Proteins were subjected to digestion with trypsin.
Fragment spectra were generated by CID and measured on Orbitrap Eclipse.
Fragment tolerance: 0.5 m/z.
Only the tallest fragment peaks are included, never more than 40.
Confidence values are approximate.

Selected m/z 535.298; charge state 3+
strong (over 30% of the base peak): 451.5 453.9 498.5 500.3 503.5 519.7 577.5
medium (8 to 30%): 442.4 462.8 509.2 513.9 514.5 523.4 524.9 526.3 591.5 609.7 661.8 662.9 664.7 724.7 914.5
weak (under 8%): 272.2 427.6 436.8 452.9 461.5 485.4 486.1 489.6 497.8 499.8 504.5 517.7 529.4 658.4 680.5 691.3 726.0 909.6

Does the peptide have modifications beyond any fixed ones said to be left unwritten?
Yes, specifically a TMTpro tag on the N-terminus and a TMTpro tag on K11.

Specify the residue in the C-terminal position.
Lysine [K].

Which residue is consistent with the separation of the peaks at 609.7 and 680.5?
A difference of 70.8 is observed; it matches alanine (A), residue mass 71.0.

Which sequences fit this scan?
(+304.21)-SSSEASAAASK(+304.21), near certain

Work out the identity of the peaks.
451.5 (y1+), 453.9 (b7-H2O++), 461.5 (b2-H2O+), 462.8 (b7++), 489.6 (b8-H2O++), 498.5 (b8++), 519.7 (y8++), 524.9 (b9-H2O++), 529.4 (parent-H2O+++), 577.5 (b10++), 591.5 (y3-H2O+), 609.7 (y3+), 680.5 (y4+), 909.6 (y7+)

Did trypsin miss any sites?
No missed sites.

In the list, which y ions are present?
y1, y3, y4, y7 and y8.

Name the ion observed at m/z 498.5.
m/z 498.5 represents b8++, namely the first 8 residues (SSSEASAA), charge 2+.

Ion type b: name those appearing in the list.
b7, b8 and b10.